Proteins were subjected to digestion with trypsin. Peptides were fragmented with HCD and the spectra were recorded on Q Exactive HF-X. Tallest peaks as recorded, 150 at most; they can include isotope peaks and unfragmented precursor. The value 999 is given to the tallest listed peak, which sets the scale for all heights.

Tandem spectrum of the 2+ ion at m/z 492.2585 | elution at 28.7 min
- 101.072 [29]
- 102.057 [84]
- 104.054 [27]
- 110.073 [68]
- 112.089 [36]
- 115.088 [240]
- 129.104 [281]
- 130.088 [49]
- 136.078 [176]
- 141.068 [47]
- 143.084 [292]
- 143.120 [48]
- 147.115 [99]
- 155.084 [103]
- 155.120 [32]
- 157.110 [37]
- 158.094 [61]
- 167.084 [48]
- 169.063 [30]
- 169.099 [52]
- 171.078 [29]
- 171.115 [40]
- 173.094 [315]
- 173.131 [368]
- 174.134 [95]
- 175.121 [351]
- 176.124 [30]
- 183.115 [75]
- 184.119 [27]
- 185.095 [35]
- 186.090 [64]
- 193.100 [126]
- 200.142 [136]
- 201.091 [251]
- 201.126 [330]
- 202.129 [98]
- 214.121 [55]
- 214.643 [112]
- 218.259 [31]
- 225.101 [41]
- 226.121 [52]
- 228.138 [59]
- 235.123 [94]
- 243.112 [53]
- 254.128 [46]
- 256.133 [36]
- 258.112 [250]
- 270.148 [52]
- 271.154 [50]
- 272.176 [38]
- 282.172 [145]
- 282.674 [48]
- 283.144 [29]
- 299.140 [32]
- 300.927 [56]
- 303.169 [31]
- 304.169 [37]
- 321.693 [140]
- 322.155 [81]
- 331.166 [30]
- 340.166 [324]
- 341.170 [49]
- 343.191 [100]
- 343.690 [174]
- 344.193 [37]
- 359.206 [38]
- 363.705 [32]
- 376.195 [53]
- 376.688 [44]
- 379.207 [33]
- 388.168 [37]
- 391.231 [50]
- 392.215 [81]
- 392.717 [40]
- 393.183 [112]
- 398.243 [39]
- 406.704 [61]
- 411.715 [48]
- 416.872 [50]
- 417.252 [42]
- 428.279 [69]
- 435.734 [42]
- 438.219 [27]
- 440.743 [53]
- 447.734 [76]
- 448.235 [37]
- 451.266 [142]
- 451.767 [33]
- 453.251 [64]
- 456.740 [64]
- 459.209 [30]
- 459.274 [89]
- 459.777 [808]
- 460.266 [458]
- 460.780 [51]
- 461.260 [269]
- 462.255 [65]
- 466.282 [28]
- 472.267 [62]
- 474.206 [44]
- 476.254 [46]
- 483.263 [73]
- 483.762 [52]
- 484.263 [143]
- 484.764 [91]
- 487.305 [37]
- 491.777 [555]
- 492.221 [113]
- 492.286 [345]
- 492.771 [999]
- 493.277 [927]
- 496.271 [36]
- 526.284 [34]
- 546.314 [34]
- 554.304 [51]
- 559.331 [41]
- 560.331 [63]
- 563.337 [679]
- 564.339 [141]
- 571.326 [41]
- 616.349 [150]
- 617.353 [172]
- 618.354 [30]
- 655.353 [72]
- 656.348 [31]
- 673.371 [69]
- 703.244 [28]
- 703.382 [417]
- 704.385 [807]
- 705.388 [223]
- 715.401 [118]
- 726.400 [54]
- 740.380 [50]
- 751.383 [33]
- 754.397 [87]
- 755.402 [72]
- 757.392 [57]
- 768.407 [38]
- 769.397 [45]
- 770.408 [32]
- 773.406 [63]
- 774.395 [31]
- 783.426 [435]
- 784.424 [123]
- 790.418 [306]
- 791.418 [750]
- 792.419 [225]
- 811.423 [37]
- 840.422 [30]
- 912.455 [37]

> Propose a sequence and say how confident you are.
- AEGYPYKR 98%

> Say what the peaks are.
175.121 y1
466.282 y3
563.337 y4
282.172 y4^2+
726.400 y5
363.705 y5^2+
783.426 y6
392.215 y6^2+
456.740 y7^2+
201.091 b2
258.112 b3
157.110 y1-18
158.094 y1-17
546.314 y4-17
447.734 y7-18^2+
173.094 a2
102.057 immonium E
112.089 immonium R-17
136.078 immonium Y
176.124 y1 M+1
282.674 y4^2+ M+1
392.717 y6^2+ M+1
448.235 y7-18^2+ M+1
564.339 y4 M+1
784.424 y6 M+1